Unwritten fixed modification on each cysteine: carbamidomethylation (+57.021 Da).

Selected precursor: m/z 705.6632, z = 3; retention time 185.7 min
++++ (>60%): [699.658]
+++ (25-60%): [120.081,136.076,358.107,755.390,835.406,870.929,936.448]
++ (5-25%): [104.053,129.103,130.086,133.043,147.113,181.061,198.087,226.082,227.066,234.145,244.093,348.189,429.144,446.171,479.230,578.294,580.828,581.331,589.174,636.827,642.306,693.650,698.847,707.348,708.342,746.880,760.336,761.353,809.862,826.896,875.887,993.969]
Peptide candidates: {"QDMACLIREYQEVMNSK": "99%"}
Modifications: only the fixed ones; Elemental formula: C87H143N25O30S3; Intensity explained: 88%; Backbone bonds with an ion: 14 of 16
Marked peaks:
147.113: y(1)
234.145: y(2)
348.189: y(3)
479.230: y(4)
578.294: y(5)
707.348: y(6)
835.406: y(7)
642.306: y(10)^2
698.847: y(11)^2
755.390: y(12)^2
870.929: y(14)^2
936.448: y(15)^2
993.969: y(16)^2
244.093: b(2)
446.171: b(4)
129.103: y(1)-H2O
130.086: y(1)-NH3
746.880: y(12)-NH3^2
826.896: y(13)-NH3^2
226.082: b(2)-H2O
227.066: b(2)-NH3
358.107: b(3)-NH3
429.144: b(4)-NH3
589.174: b(5)-NH3
760.336: b(12)-H2O^2
809.862: b(13)-H2O^2
875.887: b(14)-NH3^2
699.658: precursor-H2O^3
104.053: Imm-M
133.043: Imm-C(cam)
136.076: Imm-Y

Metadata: The origin of the sample is Homo sapiens. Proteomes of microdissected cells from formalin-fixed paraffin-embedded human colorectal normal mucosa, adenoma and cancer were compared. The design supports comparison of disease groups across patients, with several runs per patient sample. Digestion of the proteins employed trypsin. Fragmentation used: HCD.